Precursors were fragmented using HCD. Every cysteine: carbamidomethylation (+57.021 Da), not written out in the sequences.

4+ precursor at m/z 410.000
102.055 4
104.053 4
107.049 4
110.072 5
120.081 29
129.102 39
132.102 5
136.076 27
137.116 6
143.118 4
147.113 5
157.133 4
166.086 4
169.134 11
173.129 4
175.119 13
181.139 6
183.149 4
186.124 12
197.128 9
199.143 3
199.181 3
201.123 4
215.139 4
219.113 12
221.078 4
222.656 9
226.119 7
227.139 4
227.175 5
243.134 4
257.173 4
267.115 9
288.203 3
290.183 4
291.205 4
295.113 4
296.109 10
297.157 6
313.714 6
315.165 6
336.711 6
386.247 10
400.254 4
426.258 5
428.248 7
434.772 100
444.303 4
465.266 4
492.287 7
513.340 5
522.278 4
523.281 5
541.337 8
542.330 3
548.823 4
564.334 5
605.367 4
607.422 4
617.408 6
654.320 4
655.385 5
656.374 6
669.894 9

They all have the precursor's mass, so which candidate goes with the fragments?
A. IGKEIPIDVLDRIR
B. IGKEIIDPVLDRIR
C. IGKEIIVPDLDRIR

B, i.e. IGKEIIDPVLDRIR.

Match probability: 99%
Interpreted peaks:
immonium E	102.055
a2	143.118
y1	175.119
y3^2+	222.656
y2	288.203
y7^3+	290.183
GKE-18 internal	297.157
GKE internal	315.165
y5^2+	336.711
y6^2+	386.247
a4	400.254
y7-17^2+	426.258
b4	428.248
y7^2+	434.772
y3	444.303
y8^2+	492.287
a5	513.340
b5	541.337
y9^2+	548.823
y10^2+	605.367
y5-17	655.385
y11^2+	669.894